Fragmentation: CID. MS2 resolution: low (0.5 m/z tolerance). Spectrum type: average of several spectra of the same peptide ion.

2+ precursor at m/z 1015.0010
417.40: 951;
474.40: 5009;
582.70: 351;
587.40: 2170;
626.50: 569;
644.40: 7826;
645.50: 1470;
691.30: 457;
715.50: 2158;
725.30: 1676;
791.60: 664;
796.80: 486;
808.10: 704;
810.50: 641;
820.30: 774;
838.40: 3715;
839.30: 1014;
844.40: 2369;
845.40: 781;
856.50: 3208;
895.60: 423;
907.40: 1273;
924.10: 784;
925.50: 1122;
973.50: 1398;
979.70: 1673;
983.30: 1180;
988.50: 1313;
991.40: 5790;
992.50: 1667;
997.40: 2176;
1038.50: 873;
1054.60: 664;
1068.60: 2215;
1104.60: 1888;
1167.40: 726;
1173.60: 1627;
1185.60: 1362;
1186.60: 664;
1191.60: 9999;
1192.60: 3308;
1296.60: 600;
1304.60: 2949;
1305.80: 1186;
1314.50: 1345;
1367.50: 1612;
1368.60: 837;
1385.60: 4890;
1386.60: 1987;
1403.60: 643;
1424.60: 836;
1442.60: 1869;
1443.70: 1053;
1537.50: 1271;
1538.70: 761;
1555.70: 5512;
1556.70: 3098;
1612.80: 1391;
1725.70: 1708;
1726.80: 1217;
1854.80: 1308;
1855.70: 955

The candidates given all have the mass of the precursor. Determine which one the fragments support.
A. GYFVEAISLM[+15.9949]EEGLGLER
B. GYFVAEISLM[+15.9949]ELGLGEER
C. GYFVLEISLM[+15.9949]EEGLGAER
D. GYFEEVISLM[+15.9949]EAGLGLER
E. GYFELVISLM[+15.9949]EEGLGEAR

It is D, GYFEEVISLM[+15.9949]EAGLGLER. Matched b and y ions per candidate: 10 for A, 2 for B, 3 for C, 24 for D and 1 for E.

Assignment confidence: secure, 99%
Ions assigned: 417.40 = y(3); 474.40 = y(4); 587.40 = y(5); 644.40 = y(6); 715.50 = y(7); 844.40 = y(8); 991.40 = y(9); 1104.60 = y(10); 1191.60 = y(11); 1304.60 = y(12); 1403.60 = y(13); 725.30 = b(6); 838.40 = b(7); 925.50 = b(8); 1038.50 = b(9); 1185.60 = b(10); 1314.50 = b(11); 1385.60 = b(12); 1442.60 = b(13); 1555.70 = b(14); 1612.80 = b(15); 1725.70 = b(16); 1854.80 = b(17); 973.50 = y(9)-18; 1173.60 = y(11)-18; 820.30 = b(7)-18; 907.40 = b(8)-18; 1167.40 = b(10)-18; 1296.60 = b(11)-18; 1424.60 = b(13)-18; 810.50 = a(7); 645.50 = y(6)+i; 839.30 = b(7)+i; 845.40 = y(8)+i; 992.50 = y(9)+i; 1186.60 = b(10)+i; 1192.60 = y(11)+i; 1386.60 = b(12)+i; 1443.70 = b(13)+i; 1556.70 = b(14)+i; 1726.80 = b(16)+i; 1855.70 = b(17)+i